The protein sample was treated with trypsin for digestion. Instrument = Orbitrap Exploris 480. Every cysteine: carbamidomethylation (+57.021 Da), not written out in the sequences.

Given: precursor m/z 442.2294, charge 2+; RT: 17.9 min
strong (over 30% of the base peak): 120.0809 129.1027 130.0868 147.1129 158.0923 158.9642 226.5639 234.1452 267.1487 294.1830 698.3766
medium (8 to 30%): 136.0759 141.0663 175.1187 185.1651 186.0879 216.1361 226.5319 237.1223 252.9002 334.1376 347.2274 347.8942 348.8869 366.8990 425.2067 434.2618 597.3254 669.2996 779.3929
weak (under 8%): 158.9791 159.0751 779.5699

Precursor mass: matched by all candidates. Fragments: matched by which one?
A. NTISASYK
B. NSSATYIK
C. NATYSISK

Best fit: C
Matched b and y ions: 1 for A, 1 for B and 7 for C.

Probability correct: 0.99
Fragment matches:
147.1129: y1
158.0923: a2
129.1027: y1-H2O
234.1452: y2
130.0868: y1-NH3
698.3766: y6
434.2618: y4
186.0879: b2
597.3254: y5
136.0759: imm Y
216.1361: y2-H2O
347.2274: y3